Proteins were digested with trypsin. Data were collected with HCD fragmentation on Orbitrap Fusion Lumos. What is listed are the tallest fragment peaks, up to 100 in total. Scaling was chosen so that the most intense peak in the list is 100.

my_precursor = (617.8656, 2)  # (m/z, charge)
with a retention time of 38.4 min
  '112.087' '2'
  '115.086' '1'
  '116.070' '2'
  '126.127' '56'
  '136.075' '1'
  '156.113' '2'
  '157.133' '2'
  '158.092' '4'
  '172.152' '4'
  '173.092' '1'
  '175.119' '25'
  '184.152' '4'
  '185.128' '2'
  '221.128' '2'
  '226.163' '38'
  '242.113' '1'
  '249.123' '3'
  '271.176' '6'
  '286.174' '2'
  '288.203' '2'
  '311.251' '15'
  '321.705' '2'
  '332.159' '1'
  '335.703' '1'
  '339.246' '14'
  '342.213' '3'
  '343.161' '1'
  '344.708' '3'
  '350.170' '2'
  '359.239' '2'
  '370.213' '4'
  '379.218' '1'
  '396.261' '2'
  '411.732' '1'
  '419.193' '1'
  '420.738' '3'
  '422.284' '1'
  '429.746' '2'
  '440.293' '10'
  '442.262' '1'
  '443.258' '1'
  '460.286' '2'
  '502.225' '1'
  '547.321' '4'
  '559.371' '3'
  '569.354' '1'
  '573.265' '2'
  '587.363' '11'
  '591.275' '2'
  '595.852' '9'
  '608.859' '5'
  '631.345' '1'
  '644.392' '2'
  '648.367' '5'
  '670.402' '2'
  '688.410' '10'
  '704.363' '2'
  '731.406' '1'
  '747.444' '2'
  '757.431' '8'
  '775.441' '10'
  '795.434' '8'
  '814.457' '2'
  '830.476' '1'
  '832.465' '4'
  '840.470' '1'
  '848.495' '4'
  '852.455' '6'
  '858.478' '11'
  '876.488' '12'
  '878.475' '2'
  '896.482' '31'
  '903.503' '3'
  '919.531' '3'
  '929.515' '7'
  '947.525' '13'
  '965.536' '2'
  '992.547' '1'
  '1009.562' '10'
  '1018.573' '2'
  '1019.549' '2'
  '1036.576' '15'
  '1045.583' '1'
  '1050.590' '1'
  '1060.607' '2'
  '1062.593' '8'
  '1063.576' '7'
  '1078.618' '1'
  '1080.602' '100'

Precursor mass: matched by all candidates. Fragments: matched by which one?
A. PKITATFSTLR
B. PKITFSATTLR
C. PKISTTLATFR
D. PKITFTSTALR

D fits best.

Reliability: very likely
Fragment ions: {"175.119": "y1", "288.203": "y2", "359.239": "y3", "460.286": "y4", "547.321": "y5", "648.367": "y6", "795.434": "y7", "896.482": "y8", "1009.562": "y9", "440.293": "b4", "587.363": "b5", "688.410": "b6", "344.708": "b6 2+", "775.441": "b7", "876.488": "b8", "947.525": "b9", "1060.607": "b10", "158.092": "y1-NH3", "271.176": "y2-NH3", "342.213": "y3-NH3", "443.258": "y4-NH3", "631.345": "y6-NH3", "878.475": "y8-H2O", "992.547": "y9-NH3", "422.284": "b4-H2O", "569.354": "b5-H2O", "670.402": "b6-H2O", "335.703": "b6-H2O 2+", "757.431": "b7-H2O", "379.218": "b7-H2O 2+", "858.478": "b8-H2O", "429.746": "b8-H2O 2+", "929.515": "b9-H2O", "747.444": "a7", "848.495": "a8", "919.531": "a9", "608.859": "prec-H2O 2+", "286.174": "TAL internal", "332.159": "TFT-H2O internal", "350.170": "TFT internal", "112.087": "imm. R-NH3"}